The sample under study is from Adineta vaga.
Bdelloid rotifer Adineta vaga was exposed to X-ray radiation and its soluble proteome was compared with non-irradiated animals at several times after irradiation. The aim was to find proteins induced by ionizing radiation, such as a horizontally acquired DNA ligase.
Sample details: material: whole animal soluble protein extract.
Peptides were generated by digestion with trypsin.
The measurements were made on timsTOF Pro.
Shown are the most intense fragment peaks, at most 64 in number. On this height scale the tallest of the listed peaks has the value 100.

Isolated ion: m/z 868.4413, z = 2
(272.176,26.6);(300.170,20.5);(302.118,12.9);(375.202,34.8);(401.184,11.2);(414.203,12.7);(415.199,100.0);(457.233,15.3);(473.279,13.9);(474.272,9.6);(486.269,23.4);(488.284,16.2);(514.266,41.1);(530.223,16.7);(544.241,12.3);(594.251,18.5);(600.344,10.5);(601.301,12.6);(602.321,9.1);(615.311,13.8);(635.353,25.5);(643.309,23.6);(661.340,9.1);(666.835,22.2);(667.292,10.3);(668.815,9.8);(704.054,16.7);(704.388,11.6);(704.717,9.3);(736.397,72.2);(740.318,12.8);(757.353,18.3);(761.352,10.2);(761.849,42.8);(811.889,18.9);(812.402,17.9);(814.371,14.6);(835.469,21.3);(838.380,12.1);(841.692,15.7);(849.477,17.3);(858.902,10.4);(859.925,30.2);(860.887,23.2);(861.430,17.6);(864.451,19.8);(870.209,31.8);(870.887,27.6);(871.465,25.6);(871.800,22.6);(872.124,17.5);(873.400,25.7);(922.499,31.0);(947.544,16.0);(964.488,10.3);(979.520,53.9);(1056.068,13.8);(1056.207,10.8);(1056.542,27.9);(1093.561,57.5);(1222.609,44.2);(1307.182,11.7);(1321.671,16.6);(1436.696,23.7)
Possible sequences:
  IWDVENGSVTFIAER	firm, 99%
Modifications: none | Chemical formula: C78H118N20O25 | Monoisotopic mass: 1734.8577 Da | Error: +6.0 ppm | Share of listed intensity explained: 55% | Backbone bonds with an ion: 12 of 14 | Stretches of unproven order: A13-R15
Peak identities:
b3 415.199
y6 736.397
y10 1093.561
y9 979.520
y11 1222.609
b4 514.266
y3 375.202
y8 922.499
p-17^2 859.925
a2 272.176
y5 635.353
y13 1436.696
b5 643.309
a4 486.269
y7 835.469
b2 300.170
y14^2 811.889
b6 757.353
int(WDVE) 530.223
y12 1321.671
y4 488.284
b7 814.371
a5 615.311
b6-17 740.318
int(WDV) 401.184
y12^2 661.340